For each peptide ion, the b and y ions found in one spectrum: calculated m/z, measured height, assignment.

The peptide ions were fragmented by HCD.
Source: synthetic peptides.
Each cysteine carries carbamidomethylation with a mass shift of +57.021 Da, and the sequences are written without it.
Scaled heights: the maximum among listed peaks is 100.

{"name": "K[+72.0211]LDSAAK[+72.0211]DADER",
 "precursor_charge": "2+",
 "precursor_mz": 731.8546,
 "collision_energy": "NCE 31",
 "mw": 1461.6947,
 "productMz": [1149.502, 175.119, 304.162, 876.406, 1034.475, 429.234, 947.443, 314.207, 805.369, 490.226, 1262.586, 605.253, 516.266, 419.188, 474.225, 403.188, 438.707, 858.457, 587.304, 1288.590, 575.255, 973.484],
 "h": [100.0, 83.3, 55.3, 51.0, 45.0, 42.6, 39.9, 39.8, 24.5, 20.8, 19.8, 18.4, 8.1, 6.4, 5.6, 4.5, 1.4, 0.9, 0.7, 0.7, 0.7, 0.7],
 "assignment": ["y10", "y1", "y2", "y7", "y9", "b3", "y8", "b2", "y6", "y4", "y11", "y5", "b4", "y3", "y8 2+", "y6 2+", "y7 2+", "b7", "b5", "b11", "y10 2+", "b8"]}

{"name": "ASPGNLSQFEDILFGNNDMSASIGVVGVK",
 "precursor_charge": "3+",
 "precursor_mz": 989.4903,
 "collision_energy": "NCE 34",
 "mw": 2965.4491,
 "productMz": [558.361, 916.546, 303.203, 147.113, 402.271, 829.514, 758.477, 1047.587, 1146.506, 1447.721, 1162.614, 671.445, 1276.657, 501.340, 540.278, 1594.789, 902.437, 427.194],
 "h": [100.0, 87.9, 75.4, 75.1, 69.0, 66.8, 51.4, 41.6, 39.0, 38.6, 37.9, 26.6, 24.2, 17.8, 17.6, 16.9, 15.2, 14.2],
 "assignment": ["y6", "y10", "y3", "y1", "y4", "y9", "y8", "y11", "b11", "y15", "y12", "y7", "y13", "y5", "b6", "y16", "b9", "b5"]}

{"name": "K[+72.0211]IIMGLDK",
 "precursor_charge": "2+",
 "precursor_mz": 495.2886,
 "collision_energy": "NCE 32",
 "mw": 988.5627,
 "productMz": [676.370, 432.245, 563.286, 314.207, 789.454, 262.140, 147.113, 427.292, 375.224, 615.353, 558.332, 728.438, 282.147],
 "h": [100.0, 33.8, 31.4, 30.4, 26.8, 22.9, 20.3, 11.3, 9.6, 3.7, 0.8, 0.5, 0.3],
 "assignment": ["y6", "y4", "y5", "b2", "y7", "y2", "y1", "b3", "y3", "b5", "b4", "b6", "y5 2+"]}

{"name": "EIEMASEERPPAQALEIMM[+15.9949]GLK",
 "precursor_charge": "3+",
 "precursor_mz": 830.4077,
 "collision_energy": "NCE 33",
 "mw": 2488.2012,
 "productMz": [958.484, 994.003, 243.134, 1059.523, 372.177, 1124.045, 850.447, 147.113, 708.378, 914.968, 317.218, 464.254, 595.294, 785.926, 837.421, 1414.743, 260.197, 707.875, 950.505, 1021.542, 770.359, 1539.711, 503.217, 1075.472, 574.254, 1652.795, 1180.587, 891.422],
 "h": [100.0, 74.2, 51.1, 40.3, 39.9, 37.0, 28.9, 24.7, 24.4, 23.0, 21.2, 16.3, 15.8, 15.3, 13.1, 13.0, 13.0, 11.3, 10.0, 9.7, 6.9, 5.3, 4.2, 4.0, 3.4, 3.4, 3.1, 2.8],
 "assignment": ["y17 2+", "y18 2+", "b2", "y19 2+", "b3", "y20 2+", "y15 2+", "y1", "y6", "y16 2+", "y3", "y4", "y5", "y14 2+", "y7", "y13", "y2", "y13 2+", "y8", "y9", "b14 2+", "b14", "b4", "b9", "b5", "b15", "y21 2+", "b16 2+"]}

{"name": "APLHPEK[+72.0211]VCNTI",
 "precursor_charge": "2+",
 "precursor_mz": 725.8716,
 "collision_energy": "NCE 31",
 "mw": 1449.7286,
 "productMz": [944.520, 419.240, 845.452, 233.150, 423.229, 169.097, 645.336, 132.102, 472.764, 347.193, 282.181, 516.293, 935.450, 609.800, 1104.551, 585.285],
 "h": [100.0, 63.4, 48.6, 45.5, 27.2, 26.2, 14.2, 12.4, 11.2, 6.1, 2.5, 2.1, 1.7, 1.7, 1.4, 1.1],
 "assignment": ["b8", "b4", "b7", "y2", "b7 2+", "b2", "b6", "y1", "b8 2+", "y3", "b3", "b5", "y7", "b10 2+", "b9", "y9 2+"]}

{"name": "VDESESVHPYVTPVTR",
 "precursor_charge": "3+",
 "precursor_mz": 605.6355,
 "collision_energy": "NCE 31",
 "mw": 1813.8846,
 "productMz": [932.520, 858.415, 215.103, 175.119, 736.381, 535.293, 800.902, 573.336, 628.343, 1069.579, 472.288, 835.467, 692.865, 344.145, 466.764, 647.252, 584.827, 236.648, 672.404, 276.167, 287.171, 746.320, 770.370, 560.220, 375.235, 980.432, 1168.647, 883.379, 1143.495],
 "h": [100.0, 64.5, 60.5, 52.8, 35.0, 30.6, 24.4, 23.9, 22.9, 15.4, 13.2, 12.1, 8.4, 7.2, 5.7, 4.5, 4.3, 4.2, 4.0, 3.8, 1.8, 1.5, 1.4, 1.4, 0.8, 0.5, 0.5, 0.5, 0.3],
 "assignment": ["y8", "y15 2+", "b2", "y1", "y13 2+", "y9 2+", "y14 2+", "y5", "y11 2+", "y9", "y4", "y7", "y12 2+", "b3", "y8 2+", "b6", "y10 2+", "y4 2+", "y6", "y2", "y5 2+", "b7", "b14 2+", "b5", "y3", "b9", "y10", "b8", "b10"]}

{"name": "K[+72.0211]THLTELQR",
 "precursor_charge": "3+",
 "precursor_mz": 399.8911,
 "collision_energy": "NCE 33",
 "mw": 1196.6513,
 "productMz": [416.262, 646.352, 439.230, 545.304, 303.178, 175.119, 759.436, 552.314, 448.751, 653.362, 302.171, 782.404, 220.119, 327.184, 499.275, 208.634, 276.661, 896.495, 391.706, 152.092],
 "h": [100.0, 84.5, 80.8, 78.2, 67.3, 62.9, 44.7, 14.7, 11.7, 9.0, 9.0, 8.8, 8.7, 8.2, 6.4, 3.7, 2.1, 1.6, 1.3, 0.6],
 "assignment": ["y3", "y5", "b3", "y4", "y2", "y1", "y6", "b4", "y7 2+", "b5", "b2", "b6", "b3 2+", "b5 2+", "y8 2+", "y3 2+", "b4 2+", "y7", "b6 2+", "y2 2+"]}

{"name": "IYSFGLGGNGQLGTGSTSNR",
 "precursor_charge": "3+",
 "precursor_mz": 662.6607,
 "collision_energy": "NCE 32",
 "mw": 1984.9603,
 "productMz": [779.364, 621.295, 277.155, 892.448, 175.119, 722.343, 477.242, 364.187, 376.194, 966.468, 681.361, 855.414, 1094.526, 1077.528, 1020.507, 738.363, 568.277, 361.675, 289.162, 795.404, 653.311, 811.898, 1191.571, 909.446, 596.289, 1207.611],
 "h": [100.0, 67.0, 40.9, 39.9, 31.3, 29.5, 15.4, 14.0, 13.4, 9.0, 8.9, 8.7, 8.6, 6.5, 5.3, 4.8, 4.7, 4.4, 4.4, 3.7, 1.9, 1.1, 1.0, 0.9, 0.6, 0.4],
 "assignment": ["y8", "y6", "b2", "y9", "y1", "y7", "y4", "b3", "y3", "b10", "b6", "y18 2+", "b11", "y11", "y10", "y16 2+", "b5", "y7 2+", "y2", "b8", "y14 2+", "y17 2+", "y12", "b9", "y12 2+", "b12"]}

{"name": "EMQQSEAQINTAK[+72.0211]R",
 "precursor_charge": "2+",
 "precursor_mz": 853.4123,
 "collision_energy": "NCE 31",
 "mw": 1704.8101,
 "productMz": [661.363, 1189.617, 175.119, 774.447, 973.543, 902.505, 1102.585, 547.320, 1317.676, 446.272, 389.149, 261.090, 375.235, 517.208, 932.378, 487.275, 1445.734, 604.240, 733.282, 723.371, 804.319, 1045.462, 1260.552, 1159.505, 659.341],
 "h": [100.0, 97.9, 81.5, 71.5, 71.0, 67.5, 60.2, 35.9, 31.9, 31.1, 29.1, 21.3, 20.8, 8.6, 7.6, 5.7, 5.3, 4.8, 4.7, 4.6, 3.8, 2.2, 2.0, 1.6, 1.2],
 "assignment": ["y5", "y10", "y1", "y6", "y8", "y7", "y9", "y4", "y11", "y3", "b3", "b2", "y2", "b4", "b8", "y8 2+", "y12", "b5", "b6", "y12 2+", "b7", "b9", "b11", "b10", "y11 2+"]}

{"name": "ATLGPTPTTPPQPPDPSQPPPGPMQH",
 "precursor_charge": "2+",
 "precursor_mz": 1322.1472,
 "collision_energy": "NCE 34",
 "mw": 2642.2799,
 "productMz": [860.408, 763.356, 1172.552, 1481.684, 1803.848, 666.303, 902.428, 156.077, 541.298],
 "h": [100.0, 29.2, 27.8, 25.1, 19.6, 19.2, 11.2, 6.4, 6.2],
 "assignment": ["y8", "y7", "y11", "y14", "y17", "y6", "y17 2+", "y1", "b6"]}

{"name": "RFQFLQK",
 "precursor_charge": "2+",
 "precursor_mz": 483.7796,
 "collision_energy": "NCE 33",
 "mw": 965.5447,
 "productMz": [692.388, 579.304, 147.113, 820.446, 432.235, 275.171, 304.177, 290.156, 388.255, 535.324],
 "h": [100.0, 90.0, 63.1, 51.8, 50.1, 14.5, 8.0, 6.1, 4.2, 3.4],
 "assignment": ["b5", "b4", "y1", "b6", "b3", "y2", "b2", "b4 2+", "y3", "y4"]}